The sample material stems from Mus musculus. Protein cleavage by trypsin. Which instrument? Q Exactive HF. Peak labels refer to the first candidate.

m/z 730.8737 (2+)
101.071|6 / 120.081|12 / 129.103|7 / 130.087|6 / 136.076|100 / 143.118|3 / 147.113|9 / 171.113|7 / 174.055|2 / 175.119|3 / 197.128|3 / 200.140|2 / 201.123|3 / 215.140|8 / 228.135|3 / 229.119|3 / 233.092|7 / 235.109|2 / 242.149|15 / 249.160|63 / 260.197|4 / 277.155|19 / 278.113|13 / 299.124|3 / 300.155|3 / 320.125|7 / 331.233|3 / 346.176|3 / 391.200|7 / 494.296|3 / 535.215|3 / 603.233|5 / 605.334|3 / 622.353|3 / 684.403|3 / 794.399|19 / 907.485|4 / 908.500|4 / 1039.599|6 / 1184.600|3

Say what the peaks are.
mz,ion
147.113,y_1 +K
260.197,y_2 +L
331.233,y_3 +A
494.296,y_4 +Y
622.353,y_5 +Q
794.399,y_7 +GD
907.485,y_8 +L
1184.600,y_10 +YN
277.155,b_2 +YL
129.103,y_1-H2O
130.087,y_1-NH3
605.334,y_5-NH3
249.160,a_2
143.118,int(LG-CO)
171.113,int(LG)
200.140,int(NL-CO)
228.135,int(NL)
235.109,int(YA)
278.113,int(YN)
391.200,int(LYN)
101.071,Imm-Q
136.076,Imm-Y

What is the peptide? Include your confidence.
YLYNLGDQYALK
Confidence in the match: confident, 99%

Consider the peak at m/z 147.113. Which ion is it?
m/z 147.113 is identified as y_1, representing the last residue (K), charge 1+.

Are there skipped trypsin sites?
No.

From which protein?
Dolichyl-diphosphooligosaccharide--protein glycosyltransferase subunit 1 (Rpn1, Q91YQ5), residues 342 to 353.